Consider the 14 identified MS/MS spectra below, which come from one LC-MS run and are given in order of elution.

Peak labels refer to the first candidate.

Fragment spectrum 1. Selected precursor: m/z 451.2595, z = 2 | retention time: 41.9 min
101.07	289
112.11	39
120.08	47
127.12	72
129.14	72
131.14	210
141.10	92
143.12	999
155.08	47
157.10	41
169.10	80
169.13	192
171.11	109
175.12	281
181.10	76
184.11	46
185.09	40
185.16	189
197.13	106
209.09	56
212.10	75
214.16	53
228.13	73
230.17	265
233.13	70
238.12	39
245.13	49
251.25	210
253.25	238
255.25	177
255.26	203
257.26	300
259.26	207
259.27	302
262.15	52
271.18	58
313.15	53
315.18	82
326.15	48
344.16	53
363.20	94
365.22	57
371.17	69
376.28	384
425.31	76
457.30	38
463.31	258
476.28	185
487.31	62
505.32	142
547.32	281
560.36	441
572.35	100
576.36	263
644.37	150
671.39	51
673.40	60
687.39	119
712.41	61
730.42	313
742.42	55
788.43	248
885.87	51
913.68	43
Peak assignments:
175.12  y(1) +R
262.15  y(2) +S
363.20  y(3) +T
476.28  y(4) +L
547.32  y(5) +A
644.37  y(6) +P
788.43  y(8) +GS
171.11  b(2) +IG
245.13  y(2)-NH3
143.12  a(2)
313.15  GSPA internal
Assignment: IGSPALTSR (0.99)
Elemental formula: C38H68N12O13; Theoretical neutral mass: 900.5029 Da; Precursor error: +1.7 ppm; Cleavages seen: 8 of 8; Taxon: Mytilus galloprovincialis; Precursor neutral mass: 900.504 Da

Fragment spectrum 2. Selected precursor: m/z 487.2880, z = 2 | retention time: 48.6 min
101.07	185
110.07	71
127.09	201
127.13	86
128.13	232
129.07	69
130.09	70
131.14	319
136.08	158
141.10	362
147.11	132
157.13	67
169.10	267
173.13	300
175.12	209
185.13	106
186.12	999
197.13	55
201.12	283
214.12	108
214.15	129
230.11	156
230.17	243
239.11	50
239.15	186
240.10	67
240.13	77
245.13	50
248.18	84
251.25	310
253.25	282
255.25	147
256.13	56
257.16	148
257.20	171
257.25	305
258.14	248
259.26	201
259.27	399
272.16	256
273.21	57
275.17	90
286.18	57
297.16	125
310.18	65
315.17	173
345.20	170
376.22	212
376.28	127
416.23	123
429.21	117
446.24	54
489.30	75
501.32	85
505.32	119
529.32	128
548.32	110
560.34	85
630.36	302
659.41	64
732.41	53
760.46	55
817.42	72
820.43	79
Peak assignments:
147.11  y(1) +K
275.17  y(2) +Q
376.22  y(3) +T
489.30  y(4) +L
560.34  y(5) +A
659.41  y(6) +V
760.46  y(7) +T
214.12  b(2) +NV
315.17  b(3) +T
130.09  y(1)-NH3
257.16  y(2)-H2O
258.14  y(2)-NH3
272.16  y(5)-NH3 2+
297.16  b(3)-H2O
186.12  a(2)
286.18  ALT internal
101.07  immonium Q
Assignment: NVTVALTQK (0.99)
Elemental formula: C42H76N12O14; Theoretical neutral mass: 972.5604 Da; Precursor error: +1.1 ppm; Cleavages seen: 7 of 8; Taxon: Mytilus galloprovincialis; Precursor neutral mass: 972.561 Da

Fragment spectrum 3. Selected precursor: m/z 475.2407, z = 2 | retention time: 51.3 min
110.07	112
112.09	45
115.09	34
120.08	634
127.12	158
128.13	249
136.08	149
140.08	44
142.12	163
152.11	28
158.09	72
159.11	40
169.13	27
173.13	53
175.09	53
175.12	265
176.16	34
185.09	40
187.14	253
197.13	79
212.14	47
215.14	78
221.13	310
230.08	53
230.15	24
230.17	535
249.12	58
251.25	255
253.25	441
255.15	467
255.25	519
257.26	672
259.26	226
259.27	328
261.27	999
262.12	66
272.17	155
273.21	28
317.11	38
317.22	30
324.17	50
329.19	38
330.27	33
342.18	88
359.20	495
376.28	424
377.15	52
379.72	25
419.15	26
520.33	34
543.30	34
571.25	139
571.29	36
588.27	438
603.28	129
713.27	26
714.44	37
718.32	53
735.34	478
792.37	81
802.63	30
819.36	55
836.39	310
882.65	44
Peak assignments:
175.12  y(1) +R
272.17  y(2) +P
359.20  y(3) +S
588.27  y(5) +ND
735.34  y(6) +F
836.39  y(7) +T
215.14  b(2) +IT
158.09  y(1)-NH3
255.15  y(2)-NH3
342.18  y(3)-NH3
571.25  y(5)-NH3
718.32  y(6)-NH3
819.36  y(7)-NH3
197.13  b(2)-H2O
187.14  a(2)
317.11  NDS internal
377.15  FND internal
112.09  immonium R-NH3
120.08  immonium F
Assignment: ITFNDSPR (0.99)
Elemental formula: C41H64N12O14; Theoretical neutral mass: 948.4665 Da; Precursor error: +0.4 ppm; Cleavages seen: 6 of 7; Taxon: Mytilus galloprovincialis; Precursor neutral mass: 948.467 Da

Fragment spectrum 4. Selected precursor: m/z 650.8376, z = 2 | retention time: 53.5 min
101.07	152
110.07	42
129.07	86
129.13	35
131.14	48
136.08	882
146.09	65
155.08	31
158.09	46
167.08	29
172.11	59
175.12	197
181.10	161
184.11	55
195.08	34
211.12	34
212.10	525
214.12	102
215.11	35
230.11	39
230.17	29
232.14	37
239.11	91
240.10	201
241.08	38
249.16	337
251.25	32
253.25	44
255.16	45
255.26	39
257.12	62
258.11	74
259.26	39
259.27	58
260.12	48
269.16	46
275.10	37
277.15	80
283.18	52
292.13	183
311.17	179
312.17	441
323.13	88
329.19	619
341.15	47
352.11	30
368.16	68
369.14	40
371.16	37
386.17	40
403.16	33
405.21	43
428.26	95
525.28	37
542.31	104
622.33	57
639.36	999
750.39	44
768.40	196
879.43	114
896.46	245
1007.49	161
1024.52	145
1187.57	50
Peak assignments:
175.12  y(1) +R
232.14  y(2) +G
329.19  y(3) +P
428.26  y(4) +V
542.31  y(5) +N
639.36  y(6) +P
768.40  y(7) +E
896.46  y(8) +Q
1024.52  y(9) +Q
1187.57  y(10) +Y
277.15  b(2) +IY
405.21  b(3) +Q
158.09  y(1)-NH3
215.11  y(2)-NH3
312.17  y(3)-NH3
525.28  y(5)-NH3
622.33  y(6)-NH3
750.39  y(7)-H2O
879.43  y(8)-NH3
1007.49  y(9)-NH3
249.16  a(2)
155.08  PG internal
184.11  PN-CO internal
212.10  PN internal
214.12  NV internal
230.11  QE-CO internal
240.10  QE-H2O internal
257.12  QQ internal
258.11  QE internal
292.13  YQ internal
311.17  PNV internal
323.13  EPN-H2O internal
341.15  EPN internal
368.16  QQE-H2O internal
386.17  QQE internal
101.07  immonium Q
136.08  immonium Y
Assignment: IYQQEPNVPGR (0.99)
Elemental formula: C57H89N17O18; Theoretical neutral mass: 1299.6571 Da; Precursor error: +2.7 ppm; Cleavages seen: 10 of 10; Taxon: Mytilus galloprovincialis; Precursor neutral mass: 1299.661 Da

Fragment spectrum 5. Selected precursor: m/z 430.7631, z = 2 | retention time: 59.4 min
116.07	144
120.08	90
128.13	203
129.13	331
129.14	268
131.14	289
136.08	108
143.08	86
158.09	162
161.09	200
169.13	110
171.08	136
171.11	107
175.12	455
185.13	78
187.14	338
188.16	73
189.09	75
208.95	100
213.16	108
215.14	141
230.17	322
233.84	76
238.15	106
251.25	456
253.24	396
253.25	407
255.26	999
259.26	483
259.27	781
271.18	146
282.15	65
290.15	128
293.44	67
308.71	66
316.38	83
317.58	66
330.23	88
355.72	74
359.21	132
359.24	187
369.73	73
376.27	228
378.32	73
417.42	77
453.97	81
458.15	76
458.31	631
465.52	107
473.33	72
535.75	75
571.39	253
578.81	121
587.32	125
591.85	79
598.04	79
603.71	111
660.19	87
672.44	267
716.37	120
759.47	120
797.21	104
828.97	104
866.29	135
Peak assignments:
175.12  y(1) +R
359.24  y(3) +AL
458.31  y(4) +V
571.39  y(5) +I
672.44  y(6) +T
759.47  y(7) +S
189.09  b(2) +TS
158.09  y(1)-NH3
271.18  y(2)-NH3
171.08  b(2)-H2O
161.09  a(2)
Assignment: TSTIVALR (0.99)
Elemental formula: C37H69N11O12; Theoretical neutral mass: 859.5127 Da; Precursor error: -1.2 ppm; Cleavages seen: 6 of 7; Taxon: Mytilus galloprovincialis; Precursor neutral mass: 859.512 Da

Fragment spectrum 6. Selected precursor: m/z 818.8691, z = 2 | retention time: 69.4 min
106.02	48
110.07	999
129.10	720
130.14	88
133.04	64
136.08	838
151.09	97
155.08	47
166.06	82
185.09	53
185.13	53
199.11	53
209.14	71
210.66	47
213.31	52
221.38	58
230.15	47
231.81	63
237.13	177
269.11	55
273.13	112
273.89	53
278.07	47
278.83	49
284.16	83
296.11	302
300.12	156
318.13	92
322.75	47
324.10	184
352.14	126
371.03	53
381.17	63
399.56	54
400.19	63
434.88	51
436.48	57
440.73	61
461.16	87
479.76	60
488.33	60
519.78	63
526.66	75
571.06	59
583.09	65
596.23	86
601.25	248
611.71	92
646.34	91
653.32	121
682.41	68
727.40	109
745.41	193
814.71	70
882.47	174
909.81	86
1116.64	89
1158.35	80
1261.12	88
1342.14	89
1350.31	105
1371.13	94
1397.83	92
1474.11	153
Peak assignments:
269.11  y(2) +YS
230.15  b(2) +KT
646.34  b(6)
745.41  b(7) +V
882.47  b(8) +H
727.40  b(7)-H2O
300.12  TDT-H2O internal
318.13  TDT internal
461.16  HYC(+57.02) internal
110.07  immonium H
133.04  immonium C(cam)
136.08  immonium Y
Assignment: KTDTTVVHYC(+57.02)YYS (0.90)
Elemental formula: C73H105N17O24S; Theoretical neutral mass: 1635.7239 Da; Precursor error: -0.2 ppm; Cleavages seen: 5 of 12; Precursor neutral mass: 1635.724 Da

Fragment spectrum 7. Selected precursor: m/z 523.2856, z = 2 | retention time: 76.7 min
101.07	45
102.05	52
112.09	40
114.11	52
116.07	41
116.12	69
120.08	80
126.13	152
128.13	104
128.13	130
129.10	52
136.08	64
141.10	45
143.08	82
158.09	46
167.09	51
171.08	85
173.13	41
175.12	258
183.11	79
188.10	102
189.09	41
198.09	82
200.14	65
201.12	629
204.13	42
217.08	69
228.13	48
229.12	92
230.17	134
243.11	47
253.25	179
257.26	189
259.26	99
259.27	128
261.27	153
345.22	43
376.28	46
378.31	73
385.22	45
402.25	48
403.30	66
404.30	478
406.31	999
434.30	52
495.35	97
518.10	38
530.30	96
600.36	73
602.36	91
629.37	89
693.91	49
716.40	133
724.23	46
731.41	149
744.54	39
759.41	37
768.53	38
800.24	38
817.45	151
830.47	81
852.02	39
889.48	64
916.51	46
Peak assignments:
175.12  y(1) +R
402.25  y(3) +NL
530.30  y(4) +Q
629.37  y(5) +V
716.40  y(6) +S
817.45  y(7) +T
229.12  b(2) +DL
158.09  y(1)-NH3
385.22  y(3)-NH3
201.12  a(2)
101.07  immonium Q
112.09  immonium R-NH3
Assignment: DLTSVQNLR (0.99)
Elemental formula: C43H76N14O16; Theoretical neutral mass: 1044.5564 Da; Precursor error: +0.3 ppm; Cleavages seen: 6 of 8; Taxon: Mytilus galloprovincialis; Precursor neutral mass: 1044.557 Da

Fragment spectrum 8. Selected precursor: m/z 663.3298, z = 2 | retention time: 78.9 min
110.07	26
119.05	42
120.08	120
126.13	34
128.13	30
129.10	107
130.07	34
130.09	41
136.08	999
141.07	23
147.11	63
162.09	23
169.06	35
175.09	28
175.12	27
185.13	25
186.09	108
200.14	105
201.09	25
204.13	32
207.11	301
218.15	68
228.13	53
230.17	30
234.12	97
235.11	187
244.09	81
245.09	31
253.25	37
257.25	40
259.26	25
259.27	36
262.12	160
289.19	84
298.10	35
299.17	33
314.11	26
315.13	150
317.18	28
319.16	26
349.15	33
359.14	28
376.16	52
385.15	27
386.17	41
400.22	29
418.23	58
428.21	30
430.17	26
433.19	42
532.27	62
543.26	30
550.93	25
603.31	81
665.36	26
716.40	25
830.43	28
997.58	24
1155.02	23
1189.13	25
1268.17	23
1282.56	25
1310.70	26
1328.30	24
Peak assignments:
147.11  y(1) +K
218.15  y(2) +A
289.19  y(3) +A
418.23  y(4) +E
532.27  y(5) +N
603.31  y(6) +A
716.40  y(7) +I
830.43  y(8) +N
235.11  b(2) +YA
349.15  b(3) +N
129.10  y(1)-H2O
130.09  y(1)-NH3
200.14  y(2)-H2O
400.22  y(4)-H2O
207.11  a(2)
185.13  IA internal
186.09  AN internal
201.09  EA internal
228.13  NI internal
234.12  NF-CO internal
244.09  NE internal
262.12  NF internal
299.17  NIA internal
315.13  ANE internal
376.16  NFN internal
386.17  ANEA internal
428.21  IANE internal
120.08  immonium F
136.08  immonium Y
Assignment: YANFNIANEAAK (0.99)
Elemental formula: C59H88N16O19; Theoretical neutral mass: 1324.6412 Da; Precursor error: +2.9 ppm; Cleavages seen: 10 of 11; Precursor neutral mass: 1324.645 Da

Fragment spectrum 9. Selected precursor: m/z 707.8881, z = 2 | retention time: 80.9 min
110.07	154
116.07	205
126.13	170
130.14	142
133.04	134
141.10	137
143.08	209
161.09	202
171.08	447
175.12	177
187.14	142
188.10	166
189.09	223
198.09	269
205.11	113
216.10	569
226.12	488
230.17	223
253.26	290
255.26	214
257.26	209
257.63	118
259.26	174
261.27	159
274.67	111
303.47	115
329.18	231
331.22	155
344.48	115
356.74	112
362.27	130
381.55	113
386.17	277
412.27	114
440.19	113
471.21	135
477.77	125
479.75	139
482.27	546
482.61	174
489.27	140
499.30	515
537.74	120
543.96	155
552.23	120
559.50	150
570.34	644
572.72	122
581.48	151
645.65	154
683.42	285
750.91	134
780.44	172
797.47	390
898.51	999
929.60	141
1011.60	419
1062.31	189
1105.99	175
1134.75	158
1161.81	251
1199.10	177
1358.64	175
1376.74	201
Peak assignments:
175.12  y(1) +R
499.30  y(4) +PQV
570.34  y(5) +A
683.42  y(6) +I
797.47  y(7) +N
898.51  y(8) +T
1011.60  y(9) +L
189.09  b(2) +ST
482.27  y(4)-NH3
780.44  y(7)-NH3
171.08  b(2)-H2O
386.17  b(4)-H2O
161.09  a(2)
329.18  NTL internal
Assignment: STNTLTNIAPQVR (0.99)
Elemental formula: C59H103N19O21; Theoretical neutral mass: 1413.7576 Da; Precursor error: +2.9 ppm; Cleavages seen: 8 of 12; Taxon: Mytilus galloprovincialis; Precursor neutral mass: 1413.762 Da

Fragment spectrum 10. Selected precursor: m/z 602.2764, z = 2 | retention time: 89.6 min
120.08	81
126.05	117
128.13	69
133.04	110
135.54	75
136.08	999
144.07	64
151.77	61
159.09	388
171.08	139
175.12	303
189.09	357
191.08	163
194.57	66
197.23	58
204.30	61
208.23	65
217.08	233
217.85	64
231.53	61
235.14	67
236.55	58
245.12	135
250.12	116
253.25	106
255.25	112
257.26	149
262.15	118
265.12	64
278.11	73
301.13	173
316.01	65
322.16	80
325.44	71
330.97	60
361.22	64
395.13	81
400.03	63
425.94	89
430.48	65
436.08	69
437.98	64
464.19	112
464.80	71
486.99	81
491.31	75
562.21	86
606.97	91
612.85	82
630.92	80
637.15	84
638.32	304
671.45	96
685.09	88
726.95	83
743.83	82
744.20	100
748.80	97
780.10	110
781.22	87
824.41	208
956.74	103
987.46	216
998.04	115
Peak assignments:
175.12  y(1) +R
262.15  y(2) +S
361.22  y(3) +V
638.32  y(5) +NY
824.41  y(6) +W
987.46  y(7) +Y
217.08  b(2) +SE
245.12  y(2)-NH3
189.09  a(2)
250.12  NY-CO internal
278.11  NY internal
301.13  WN internal
464.19  YWN internal
136.08  immonium Y
159.09  immonium W
Assignment: SEYWNYVSR (0.99)
Elemental formula: C55H74N14O17; Theoretical neutral mass: 1202.5356 Da; Precursor error: +2.2 ppm; Cleavages seen: 6 of 8; Taxon: Mytilus galloprovincialis; Precursor neutral mass: 1202.538 Da

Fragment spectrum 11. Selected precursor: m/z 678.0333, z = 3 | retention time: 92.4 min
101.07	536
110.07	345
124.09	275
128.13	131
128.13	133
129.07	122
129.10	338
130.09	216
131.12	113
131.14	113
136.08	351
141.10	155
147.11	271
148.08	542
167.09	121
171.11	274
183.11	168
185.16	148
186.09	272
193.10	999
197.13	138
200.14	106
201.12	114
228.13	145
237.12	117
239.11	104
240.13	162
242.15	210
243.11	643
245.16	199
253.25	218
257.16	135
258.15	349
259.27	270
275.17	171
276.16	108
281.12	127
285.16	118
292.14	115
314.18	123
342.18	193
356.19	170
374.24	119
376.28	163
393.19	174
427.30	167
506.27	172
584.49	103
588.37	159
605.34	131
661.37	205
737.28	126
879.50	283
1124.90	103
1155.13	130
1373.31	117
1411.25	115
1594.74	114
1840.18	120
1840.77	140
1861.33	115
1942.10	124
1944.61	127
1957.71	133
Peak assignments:
147.11  y(1) +K
275.17  y(2) +Q
374.24  y(3) +V
588.37  y(5) +TI
879.50  y(8) +PGH
171.11  b(2) +IG
228.13  b(3) +G
356.19  b(4) +Q
129.10  y(1)-H2O
130.09  y(1)-NH3
257.16  y(2)-H2O
258.15  y(2)-NH3
200.14  a(3)
243.11  GGQ internal
285.16  GQV internal
292.14  PGH internal
342.18  GGQV internal
393.19  PGHT internal
506.27  PGHTI internal
605.34  PGHTIV internal
101.07  immonium Q
110.07  immonium H
Assignment: IGGQVIQLDGGDPGHTIVQK (0.90)
Elemental formula: C88H146N26O29; Theoretical neutral mass: 2031.0749 Da; Precursor error: +1.6 ppm; Cleavages seen: 8 of 19; Precursor neutral mass: 2031.078 Da

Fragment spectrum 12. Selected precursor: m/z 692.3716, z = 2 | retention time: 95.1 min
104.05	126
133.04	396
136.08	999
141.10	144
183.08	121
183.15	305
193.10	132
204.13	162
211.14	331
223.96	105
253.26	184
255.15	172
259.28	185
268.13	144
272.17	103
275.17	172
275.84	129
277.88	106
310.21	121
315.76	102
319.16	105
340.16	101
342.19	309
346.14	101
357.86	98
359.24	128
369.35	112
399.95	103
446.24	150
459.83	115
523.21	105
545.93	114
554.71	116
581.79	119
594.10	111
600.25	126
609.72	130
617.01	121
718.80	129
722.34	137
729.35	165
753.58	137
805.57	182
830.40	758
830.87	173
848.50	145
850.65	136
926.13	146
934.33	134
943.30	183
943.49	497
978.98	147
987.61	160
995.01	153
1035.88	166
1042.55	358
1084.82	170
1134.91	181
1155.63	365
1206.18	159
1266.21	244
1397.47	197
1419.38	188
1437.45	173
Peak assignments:
272.17  y(2) +PR
729.35  y(6)
830.40  y(7) +T
943.49  y(8) +I
1042.55  y(9) +V
1155.63  y(10) +L
342.19  b(3) +MPL
255.15  y(2)-NH3
310.21  PLV internal
104.05  immonium M
Assignment: MPLVITEEQAPR (0.99)
Elemental formula: C60H102N16O19S; Theoretical neutral mass: 1382.7228 Da; Precursor error: +4.2 ppm; Cleavages seen: 6 of 11; Taxon: Mytilus galloprovincialis; Precursor neutral mass: 1382.729 Da

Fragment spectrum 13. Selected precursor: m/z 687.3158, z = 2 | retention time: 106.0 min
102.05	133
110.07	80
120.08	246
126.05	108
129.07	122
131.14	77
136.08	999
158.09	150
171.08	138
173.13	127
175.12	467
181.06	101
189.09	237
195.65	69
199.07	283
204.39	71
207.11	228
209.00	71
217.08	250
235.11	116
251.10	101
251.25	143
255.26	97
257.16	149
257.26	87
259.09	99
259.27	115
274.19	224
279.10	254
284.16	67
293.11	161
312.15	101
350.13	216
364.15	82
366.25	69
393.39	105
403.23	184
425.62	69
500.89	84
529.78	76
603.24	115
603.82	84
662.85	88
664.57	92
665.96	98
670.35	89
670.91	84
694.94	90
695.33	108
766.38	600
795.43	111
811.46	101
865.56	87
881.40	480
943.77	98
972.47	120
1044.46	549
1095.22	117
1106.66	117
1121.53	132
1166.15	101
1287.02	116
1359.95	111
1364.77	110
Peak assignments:
175.12  y(1) +R
274.19  y(2) +V
403.23  y(3) +E
695.33  y(5) +YE
766.38  y(6) +A
881.40  y(7) +D
1044.46  y(8) +Y
217.08  b(2) +ES
158.09  y(1)-NH3
257.16  y(2)-NH3
199.07  b(2)-H2O
312.15  b(3)-H2O
102.05  a(1)
189.09  a(2)
207.11  AY-CO internal
235.11  AY internal
251.10  YD-CO internal
259.09  EE internal
279.10  YD internal
293.11  YE internal
350.13  YDA internal
364.15  AYE internal
136.08  immonium Y
Assignment: ESIYDAYEEVR (0.99)
Elemental formula: C60H88N14O23; Theoretical neutral mass: 1372.6147 Da; Precursor error: +1.7 ppm; Cleavages seen: 8 of 10; Taxon: Mytilus galloprovincialis; Precursor neutral mass: 1372.617 Da

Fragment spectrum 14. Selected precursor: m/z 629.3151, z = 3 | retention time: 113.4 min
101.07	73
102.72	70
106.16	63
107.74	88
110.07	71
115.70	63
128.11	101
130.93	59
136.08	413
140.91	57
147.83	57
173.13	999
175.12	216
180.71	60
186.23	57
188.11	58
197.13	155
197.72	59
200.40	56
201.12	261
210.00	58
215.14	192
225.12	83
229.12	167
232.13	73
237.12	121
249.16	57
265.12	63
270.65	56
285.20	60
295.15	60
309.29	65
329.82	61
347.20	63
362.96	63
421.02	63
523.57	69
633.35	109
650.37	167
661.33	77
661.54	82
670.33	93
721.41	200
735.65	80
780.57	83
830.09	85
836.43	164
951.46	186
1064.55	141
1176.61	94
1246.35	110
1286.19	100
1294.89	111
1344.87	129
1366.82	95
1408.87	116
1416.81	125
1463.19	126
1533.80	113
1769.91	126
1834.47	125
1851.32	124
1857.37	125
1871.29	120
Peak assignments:
175.12  y(1) +R
650.37  y(5)
721.41  y(6) +A
836.43  y(7) +D
951.46  y(8) +D
1064.55  y(9) +L
201.12  b(2) +TV
295.15  y(2)-NH3
633.35  y(5)-NH3
173.13  a(2)
101.07  immonium Q
110.07  immonium H
136.08  immonium Y
Assignment: TVELDTYLDDAPIQHR (0.90)
Elemental formula: C82H128N22O29; Theoretical neutral mass: 1884.9218 Da; Precursor error: +0.9 ppm; Cleavages seen: 7 of 15; Taxon: Mytilus galloprovincialis; Precursor neutral mass: 1884.923 Da

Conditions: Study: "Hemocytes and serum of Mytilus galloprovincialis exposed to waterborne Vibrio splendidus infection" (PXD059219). Species: Mytilus galloprovincialis. Hemolymph pools centrifuged into hemocytes and serum; urea/thiourea/CHAPS lysis, acetone precipitation, TCEP/IAA, trypsin digestion; TMT-10plex labelling (5 control, 5 infected), high-pH reversed-phase fractionation into 8 fractions; nanoLC-MS/MS on LTQ-Orbitrap Elite. The sample: run type: fraction series; material: hemocytes; tmt mix: 5 control and 5 Vibrio splendidus infected pools; fraction: high pH fraction 2. The digesting enzyme was trypsin. Acquired on LTQ Orbitrap Elite.